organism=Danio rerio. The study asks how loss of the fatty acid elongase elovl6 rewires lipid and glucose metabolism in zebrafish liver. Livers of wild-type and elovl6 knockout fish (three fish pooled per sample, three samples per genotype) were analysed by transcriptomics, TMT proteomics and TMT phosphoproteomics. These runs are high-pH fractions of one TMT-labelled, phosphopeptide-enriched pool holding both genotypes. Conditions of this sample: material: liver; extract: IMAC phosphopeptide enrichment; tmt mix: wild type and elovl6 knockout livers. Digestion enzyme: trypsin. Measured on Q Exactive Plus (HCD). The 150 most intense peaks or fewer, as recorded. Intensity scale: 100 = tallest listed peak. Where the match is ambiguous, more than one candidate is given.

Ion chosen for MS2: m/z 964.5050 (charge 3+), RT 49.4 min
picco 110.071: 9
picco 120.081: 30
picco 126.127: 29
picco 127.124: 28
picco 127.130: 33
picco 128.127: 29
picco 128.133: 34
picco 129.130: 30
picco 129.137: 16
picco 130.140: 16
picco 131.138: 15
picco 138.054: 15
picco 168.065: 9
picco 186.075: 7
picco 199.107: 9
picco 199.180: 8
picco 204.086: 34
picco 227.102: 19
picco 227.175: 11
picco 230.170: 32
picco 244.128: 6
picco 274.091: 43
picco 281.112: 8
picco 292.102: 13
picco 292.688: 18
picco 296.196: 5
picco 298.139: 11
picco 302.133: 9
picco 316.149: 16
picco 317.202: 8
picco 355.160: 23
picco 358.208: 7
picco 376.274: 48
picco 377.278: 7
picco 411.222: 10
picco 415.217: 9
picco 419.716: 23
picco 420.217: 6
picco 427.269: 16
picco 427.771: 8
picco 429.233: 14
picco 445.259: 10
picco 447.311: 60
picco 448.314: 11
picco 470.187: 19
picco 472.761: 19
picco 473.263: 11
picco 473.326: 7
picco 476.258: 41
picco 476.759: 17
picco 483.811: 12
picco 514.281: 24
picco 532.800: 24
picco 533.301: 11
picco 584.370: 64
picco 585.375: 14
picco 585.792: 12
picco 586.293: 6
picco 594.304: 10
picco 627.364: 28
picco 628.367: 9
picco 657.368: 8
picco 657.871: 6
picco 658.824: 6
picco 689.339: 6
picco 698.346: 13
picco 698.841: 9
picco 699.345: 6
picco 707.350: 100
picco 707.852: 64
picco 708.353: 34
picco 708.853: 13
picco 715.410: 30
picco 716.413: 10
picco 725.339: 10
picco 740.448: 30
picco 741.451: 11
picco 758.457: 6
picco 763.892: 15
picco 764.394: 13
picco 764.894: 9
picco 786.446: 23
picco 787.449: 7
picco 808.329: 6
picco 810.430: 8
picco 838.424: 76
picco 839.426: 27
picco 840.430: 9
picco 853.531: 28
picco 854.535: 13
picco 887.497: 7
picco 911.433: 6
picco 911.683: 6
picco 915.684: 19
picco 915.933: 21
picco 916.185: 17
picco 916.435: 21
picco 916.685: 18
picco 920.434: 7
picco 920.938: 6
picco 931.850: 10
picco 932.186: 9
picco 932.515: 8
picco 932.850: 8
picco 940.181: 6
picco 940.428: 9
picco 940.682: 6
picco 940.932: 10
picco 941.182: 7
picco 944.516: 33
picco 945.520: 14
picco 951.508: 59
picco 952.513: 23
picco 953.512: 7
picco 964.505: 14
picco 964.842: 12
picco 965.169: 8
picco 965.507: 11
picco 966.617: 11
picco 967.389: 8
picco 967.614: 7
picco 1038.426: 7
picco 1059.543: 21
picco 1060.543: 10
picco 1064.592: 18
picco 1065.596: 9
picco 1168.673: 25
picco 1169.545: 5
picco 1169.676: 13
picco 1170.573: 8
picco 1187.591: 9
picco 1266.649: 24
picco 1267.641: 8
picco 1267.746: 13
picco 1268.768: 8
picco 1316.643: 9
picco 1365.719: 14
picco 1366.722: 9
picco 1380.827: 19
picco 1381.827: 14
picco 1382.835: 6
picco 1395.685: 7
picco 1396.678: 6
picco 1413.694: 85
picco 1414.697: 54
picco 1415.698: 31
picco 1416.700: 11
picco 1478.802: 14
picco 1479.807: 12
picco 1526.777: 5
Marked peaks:
mz,ion
707.350,y11(2+)
1413.694,y11
838.424,b5
584.370,y3
707.852,y11(2+) 13C
447.311,y2
951.508,b6
1414.697,y11 13C
376.274,y1
708.353,y11(2+) 13C2
128.133,reporter ion
127.130,reporter ion
944.516,y7
230.170,whole tag
1415.698,y11 13C2
740.448,b5-H3PO4
715.410,y4
129.130,reporter ion
126.127,reporter ion
128.127,reporter ion
627.364,b4-H3PO4
127.124,reporter ion
853.531,b6-H3PO4
839.426,b5 13C
1168.673,b9-H3PO4
514.281,b3-H3PO4
1266.649,b9
786.446,y5
355.160,int. PEQ
952.513,b6 13C
1059.543,y8
472.761,y7(2+)
470.187,int. PEQD
1380.827,b11-H3PO4
227.102,int. PE
1064.592,b7
292.688,y3(2+)
316.149,int. LSD
130.140,reporter ion
129.137,reporter ion
763.892,y12(2+)
131.138,reporter ion
429.233,int. LLSD
945.520,y7 13C
1365.719,b10
964.505,precursor(3+)
1381.827,b11-H3PO4 13C
585.375,y3 13C
1478.802,b11
854.535,b6-H3PO4 13C
698.346,y11-H2O(2+)
764.394,y12(2+) 13C
1267.746,b10-H3PO4
1169.676,b9-H3PO4 13C
708.853,y11(2+) 13C3
1479.807,b11 13C
585.792,y9-NH3(2+)
964.842,precursor(3+) 13C
741.451,b5-H3PO4 13C
227.175,int. LI
965.507,precursor(3+) 13C3
966.617,b7-H3PO4
298.139,int. LSD-H2O
473.263,y7(2+) 13C
1416.700,y11 13C3
448.314,y2 13C
931.850,precursor-H3PO4(3+)
725.339,b4
1060.543,y8 13C
716.413,y4 13C
594.304,y9(2+)
445.259,b2
628.367,b4-H3PO4 13C
1366.722,b10 13C
415.217,int. LSDV
110.071,imm(H)
302.133,int. SDV
1316.643,y10
1065.596,b7 13C
932.186,precursor-H3PO4(3+) 13C
840.430,b5 13C2
1187.591,y9
199.107,int. PE-CO
764.894,y12(2+) 13C2
810.430,a5
1170.573,y9-NH3
317.202,b1
199.180,int. LI-CO
932.850,precursor-H3PO4(3+) 13C3
932.515,precursor-H3PO4(3+) 13C2
965.169,precursor(3+) 13C2
358.208,y4(2+)
787.449,y5 13C
1395.685,y11-H2O
967.614,b7-H3PO4 13C
953.512,b6 13C2
377.278,y1 13C
887.497,y6
586.293,y9-NH3(2+) 13C
658.824,y10(2+)
1396.678,y11-H2O 13C
1382.835,b11-H3PO4 13C2
1526.777,y12
Assignment: (tmt)-SQS(ph)LILLSDVLPEQDGTAMHAK(tmt)
Estimated confidence: firm
Mods: a TMT 6/10/11-plex tag on the N-terminus, phosphorylation on S3 and a TMT 6/10/11-plex tag on K22
Formula: C117[13C]8H210N29[15N]2O42PS
Theoretical neutral mass: 2890.4917 Da
Error: +0.5 ppm
Intensity explained: 77%
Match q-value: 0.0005
Source protein: Capping protein, Arp2/3 and myosin-I linker protein 2 isoform X1 (carmil2, A0AC58HU45)
Organism: Danio rerio
Order taken from the database: S3-L4, S8-D9